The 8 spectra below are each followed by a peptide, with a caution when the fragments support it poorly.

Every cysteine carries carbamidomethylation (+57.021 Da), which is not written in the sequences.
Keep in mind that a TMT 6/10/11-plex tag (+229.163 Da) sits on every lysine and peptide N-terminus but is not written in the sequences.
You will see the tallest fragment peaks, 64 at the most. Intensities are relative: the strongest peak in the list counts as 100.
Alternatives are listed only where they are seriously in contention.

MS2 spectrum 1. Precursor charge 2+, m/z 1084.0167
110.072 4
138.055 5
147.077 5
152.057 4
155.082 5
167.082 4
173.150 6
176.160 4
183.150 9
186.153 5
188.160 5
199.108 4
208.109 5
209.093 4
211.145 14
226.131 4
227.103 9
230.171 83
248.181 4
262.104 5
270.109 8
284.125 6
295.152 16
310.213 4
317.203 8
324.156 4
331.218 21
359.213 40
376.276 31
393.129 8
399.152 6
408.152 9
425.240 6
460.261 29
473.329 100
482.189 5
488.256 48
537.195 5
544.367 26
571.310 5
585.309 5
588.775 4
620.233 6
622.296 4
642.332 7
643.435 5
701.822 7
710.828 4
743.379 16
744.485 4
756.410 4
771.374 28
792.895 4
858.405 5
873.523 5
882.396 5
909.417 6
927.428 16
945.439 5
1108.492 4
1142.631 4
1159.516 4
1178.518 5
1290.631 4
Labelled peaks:
mz,ion
376.276,y1 +K
473.329,y2 +P
544.367,y3 +A
643.435,y4 +V
744.485,y5 +T
873.523,y6 +E
1142.631,y9 +PGD
359.213,b1 +E
488.256,b2 +E
585.309,b3 +P
642.332,b4 +G
771.374,b5 +E
858.405,b6 +S
927.428,b7-H3PO4
331.218,a1
460.261,a2
743.379,a5
155.082,internal PG
199.108,internal EP-CO
209.093,internal EP-H2O
227.103,internal EP
270.109,internal PGD
284.125,internal EPG
399.152,internal PGDE
230.171,whole tag
Best candidate: EEPGESS(ph)PGDETVAPK - 0.95
Modified residues: phosphorylation on S7
Monoisotopic mass: 2166.0135 Da
Precursor error: +2.5 ppm
Intensity explained: 70%
Protein's organism: Mus musculus
Observed mass: 2166.019 Da
Residues whose order the peaks leave open: P8-D10

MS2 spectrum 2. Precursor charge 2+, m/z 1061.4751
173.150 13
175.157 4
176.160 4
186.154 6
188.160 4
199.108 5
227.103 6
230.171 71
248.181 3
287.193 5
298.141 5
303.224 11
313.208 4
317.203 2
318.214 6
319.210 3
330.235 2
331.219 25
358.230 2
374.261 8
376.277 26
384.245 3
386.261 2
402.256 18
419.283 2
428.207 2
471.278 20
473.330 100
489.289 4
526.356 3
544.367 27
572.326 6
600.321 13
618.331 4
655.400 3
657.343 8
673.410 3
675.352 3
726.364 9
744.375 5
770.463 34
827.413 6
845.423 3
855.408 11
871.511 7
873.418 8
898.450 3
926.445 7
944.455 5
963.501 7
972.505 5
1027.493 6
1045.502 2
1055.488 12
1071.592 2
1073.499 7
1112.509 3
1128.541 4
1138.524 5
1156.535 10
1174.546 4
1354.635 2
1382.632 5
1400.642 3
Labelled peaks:
mz,ion
376.277,y1 +K
473.330,y2 +P
544.367,y3 +A
673.410,y4 +E
770.463,y5 +P
331.219,b1 +T
402.256,b2 +A
489.289,b3 +S
618.331,b4 +E
675.352,b5 +G
526.356,y3-H2O
655.400,y4-H2O
384.245,b2-H2O
471.278,b3-H2O
600.321,b4-H2O
657.343,b5-H2O
744.375,b6-H3PO4
873.418,b7-H3PO4
944.455,b8-H3PO4
1073.499,b9-H3PO4
303.224,a1
374.261,a2
199.108,internal PE-CO
227.103,internal PE
298.141,internal PEA
230.171,whole tag
Best candidate: TASEGS(ph)EAET(ph)PEAPK - 0.98
Modified residues: phosphorylation on S6 and phosphorylation on T10
Monoisotopic mass: 2120.9322 Da
Precursor error: +1.6 ppm
Intensity explained: 69%
Protein's organism: Mus musculus
Observed mass: 2120.936 Da
Residues whose order the peaks leave open: S6-T10

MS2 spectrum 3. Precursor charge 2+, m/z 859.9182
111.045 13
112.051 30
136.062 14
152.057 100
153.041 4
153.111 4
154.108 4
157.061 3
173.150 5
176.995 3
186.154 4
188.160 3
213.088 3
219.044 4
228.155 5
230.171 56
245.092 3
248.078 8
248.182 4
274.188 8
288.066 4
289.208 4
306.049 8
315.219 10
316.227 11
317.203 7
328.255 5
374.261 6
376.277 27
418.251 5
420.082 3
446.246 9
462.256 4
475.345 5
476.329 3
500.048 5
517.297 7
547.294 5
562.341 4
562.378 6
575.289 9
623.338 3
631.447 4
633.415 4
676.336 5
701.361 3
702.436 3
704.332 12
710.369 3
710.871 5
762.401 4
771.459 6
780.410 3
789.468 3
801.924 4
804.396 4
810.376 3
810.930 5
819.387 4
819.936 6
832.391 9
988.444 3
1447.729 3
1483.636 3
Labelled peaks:
mz,ion
376.277,y1 +K
475.345,y2 +V
562.378,y3 +S
633.415,y4 +A
317.203,b1 +S
446.246,b2 +E
575.289,b3 +E
704.332,b4 +E
832.391,b5 +Q
702.436,y5-H3PO4
789.468,y6-H3PO4
988.444,b7-H3PO4
289.208,a1
418.251,a2
547.294,a3
676.336,a4
804.396,a5
810.930,precursor-H3PO4^2
230.171,whole tag
Best candidate: SEEEQSS(ph)ASVK - 0.70; SEEEQS(ph)SASVK - 0.30
The site of the modification is ambiguous.
Protein's organism: Mus musculus
Observed mass: 1717.822 Da

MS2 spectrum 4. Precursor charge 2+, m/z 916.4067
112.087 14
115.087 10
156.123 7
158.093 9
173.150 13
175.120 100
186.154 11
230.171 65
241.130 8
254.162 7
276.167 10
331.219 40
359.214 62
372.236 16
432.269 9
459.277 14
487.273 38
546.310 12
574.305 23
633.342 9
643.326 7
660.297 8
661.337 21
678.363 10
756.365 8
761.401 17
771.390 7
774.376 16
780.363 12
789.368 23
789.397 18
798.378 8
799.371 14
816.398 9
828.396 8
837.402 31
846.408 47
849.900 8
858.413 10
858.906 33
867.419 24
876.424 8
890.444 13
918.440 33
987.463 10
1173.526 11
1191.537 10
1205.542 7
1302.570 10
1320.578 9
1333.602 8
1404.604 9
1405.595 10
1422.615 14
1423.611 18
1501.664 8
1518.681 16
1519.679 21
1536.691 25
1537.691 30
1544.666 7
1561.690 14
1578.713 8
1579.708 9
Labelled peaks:
mz,ion
175.120,y1 +R
331.219,y2 +R
359.214,b1 +E
487.273,b2 +Q
574.305,b3 +S
661.337,b4 +S
789.397,b5 +Q
918.440,b6 +E
1191.537,b9 +SGE
1320.578,b10 +E
158.093,y1-NH3
816.398,y7-H3PO4
643.326,b4-H2O
771.390,b5-H2O
987.463,b7-H2O
1173.526,b9-H2O
1302.570,b10-H2O
780.363,b12-H3PO4^2
459.277,a2
546.310,a3
633.342,a4
761.401,a5
890.444,a6
867.419,precursor-H3PO4^2
112.087,imm R-NH3
230.171,whole tag
Best candidate: EQSSQESGEET(ph)RR - 0.95
Modified residues: phosphorylation on T11
Monoisotopic mass: 1830.7948 Da
Precursor error: +2.2 ppm
Intensity explained: 53%
Protein's organism: Mus musculus
Observed mass: 1830.799 Da
Residues whose order the peaks leave open: S7-E9

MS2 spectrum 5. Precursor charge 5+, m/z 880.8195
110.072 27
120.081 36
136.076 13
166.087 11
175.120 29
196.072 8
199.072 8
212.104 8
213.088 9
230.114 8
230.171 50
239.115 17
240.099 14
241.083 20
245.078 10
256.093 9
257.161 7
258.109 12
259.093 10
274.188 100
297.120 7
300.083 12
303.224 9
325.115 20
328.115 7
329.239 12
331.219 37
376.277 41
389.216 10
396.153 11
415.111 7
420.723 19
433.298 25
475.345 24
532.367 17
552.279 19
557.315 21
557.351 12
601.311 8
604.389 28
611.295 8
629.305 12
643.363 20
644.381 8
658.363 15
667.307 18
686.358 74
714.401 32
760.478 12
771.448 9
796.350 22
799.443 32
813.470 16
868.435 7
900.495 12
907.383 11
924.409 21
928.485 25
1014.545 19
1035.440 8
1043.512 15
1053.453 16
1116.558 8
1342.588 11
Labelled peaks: -
Best candidate: not identified
Observed mass: 4399.061 Da

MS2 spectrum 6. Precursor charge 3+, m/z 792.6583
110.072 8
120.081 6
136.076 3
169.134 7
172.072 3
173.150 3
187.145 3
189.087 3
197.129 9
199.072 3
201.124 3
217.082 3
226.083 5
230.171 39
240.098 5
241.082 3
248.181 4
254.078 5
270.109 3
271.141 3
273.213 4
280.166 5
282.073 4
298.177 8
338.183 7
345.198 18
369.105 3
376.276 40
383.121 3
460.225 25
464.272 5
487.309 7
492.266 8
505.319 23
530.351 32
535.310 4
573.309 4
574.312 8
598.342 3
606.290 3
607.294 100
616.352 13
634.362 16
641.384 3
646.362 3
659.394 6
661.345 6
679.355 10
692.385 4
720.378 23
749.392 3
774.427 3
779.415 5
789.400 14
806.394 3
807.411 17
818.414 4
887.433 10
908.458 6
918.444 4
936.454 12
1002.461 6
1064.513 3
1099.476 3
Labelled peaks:
mz,ion
376.276,y1 +K
505.319,y2 +E
634.362,y3 +E
749.392,y4 +D
345.198,b1 +D
492.266,b2 +F
607.294,b3 +D
720.378,b4 +I
807.411,b5 +S
936.454,b6 +E
1064.513,b7 +Q
487.309,y2-H2O
616.352,y3-H2O
818.414,y5-H3PO4
789.400,b5-H2O
918.444,b6-H2O
464.272,a2
692.385,a4
779.415,a5
908.458,a6
189.087,internal SE-CO
199.072,internal SE-H2O
201.124,internal IS
217.082,internal SE
120.081,imm F
230.171,whole tag
Best candidate: DFDISEQNDS(ph)S(ph)DEEK - 0.99
Modified residues: phosphorylation on S10 and phosphorylation on S11
Monoisotopic mass: 2374.9497 Da
Precursor error: +1.4 ppm
Intensity explained: 62%
Protein's organism: Mus musculus
Observed mass: 2374.953 Da
Residues whose order the peaks leave open: N8-S11

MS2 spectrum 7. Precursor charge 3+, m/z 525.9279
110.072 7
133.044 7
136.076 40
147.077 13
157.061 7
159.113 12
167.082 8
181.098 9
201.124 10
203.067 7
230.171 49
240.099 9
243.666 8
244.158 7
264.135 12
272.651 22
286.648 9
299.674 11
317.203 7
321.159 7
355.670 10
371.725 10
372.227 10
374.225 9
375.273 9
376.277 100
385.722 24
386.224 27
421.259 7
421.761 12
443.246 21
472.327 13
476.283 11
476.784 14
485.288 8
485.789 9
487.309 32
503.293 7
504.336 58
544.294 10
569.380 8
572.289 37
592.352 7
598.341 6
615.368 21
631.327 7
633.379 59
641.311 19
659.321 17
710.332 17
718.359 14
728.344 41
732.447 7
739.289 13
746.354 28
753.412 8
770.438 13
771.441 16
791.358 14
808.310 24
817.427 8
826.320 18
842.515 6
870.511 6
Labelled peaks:
mz,ion
376.277,y1 +K
504.336,y2 +Q
633.379,y3 +E
732.447,y4 +V
317.203,b1 +S
374.225,b2 +G
487.309,y2-NH3
244.158,y2-NH3^2
615.368,y3-H2O
443.246,b3-H3PO4
572.289,b4-H3PO4
659.321,b5-H3PO4
739.289,b5-H2O
746.354,b6-H3PO4
826.320,b6-H2O
230.171,whole tag
Best candidate: SGS(ph)ESSVEQK - 0.98
Modified residues: phosphorylation on S3
Monoisotopic mass: 1574.7595 Da
Precursor error: +1.5 ppm
Intensity explained: 45%
Protein's organism: Mus musculus
Observed mass: 1574.762 Da
Residues whose order the peaks leave open: S3-S6

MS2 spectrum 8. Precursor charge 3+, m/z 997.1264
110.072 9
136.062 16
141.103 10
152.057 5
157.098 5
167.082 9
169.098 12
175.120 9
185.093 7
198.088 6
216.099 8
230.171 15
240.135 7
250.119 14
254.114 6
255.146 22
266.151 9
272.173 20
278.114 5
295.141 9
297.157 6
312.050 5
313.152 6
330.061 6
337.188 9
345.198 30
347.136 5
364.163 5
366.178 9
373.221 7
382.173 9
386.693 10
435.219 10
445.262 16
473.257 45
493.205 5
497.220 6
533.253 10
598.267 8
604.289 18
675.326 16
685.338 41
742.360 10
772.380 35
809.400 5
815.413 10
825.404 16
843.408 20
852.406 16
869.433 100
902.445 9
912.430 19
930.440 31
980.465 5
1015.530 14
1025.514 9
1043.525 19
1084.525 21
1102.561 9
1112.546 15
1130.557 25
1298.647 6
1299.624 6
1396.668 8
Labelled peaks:
mz,ion
175.120,y1 +R
272.173,y2 +P
373.221,y3 +T
533.253,y4 +C
604.289,y5 +A
675.326,y6 +A
772.380,y7 +P
386.693,y7^2
869.433,y8 +P
435.219,y8^2
1084.525,y10 +SQ
1299.624,y12 +SQ
1396.668,y13 +P
345.198,b1 +D
473.257,b2 +Q
685.338,b4 +PD
742.360,b5 +G
843.408,b6 +T
930.440,b7 +S
1043.525,b8 +L
1130.557,b9 +S
1298.647,b11 +PA
255.146,y2-NH3
852.406,y8-NH3
980.465,y9-NH3
825.404,b6-H2O
912.430,b7-H2O
1025.514,b8-H2O
1112.546,b9-H2O
445.262,a2
815.413,a6
902.445,a7
1015.530,a8
1102.561,a9
141.103,internal PA-CO
157.098,internal SP-CO
167.082,internal SP-H2O
169.098,internal PA
185.093,internal SP
198.088,internal SQ-H2O
216.099,internal SQ
240.135,internal PAA
266.151,internal PPA
295.141,internal PSQ-H2O
297.157,internal PAQ
313.152,internal PSQ
337.188,internal PPAA
497.220,internal PPAAC
598.267,internal PPAACT
230.171,whole tag
Best candidate: DQPDGTSLSPAQS(ph)PSQSQPPAACTPR - 0.98
Modified residues: phosphorylation on S13
Monoisotopic mass: 2988.3487 Da
Precursor error: +2.9 ppm
Intensity explained: 88%
Protein's organism: Mus musculus
Observed mass: 2988.357 Da
Residues whose order the peaks leave open: P3-D4, P10-A11, Q12-S13, S15-Q16, S17-Q18

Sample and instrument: Taxon: Mus musculus.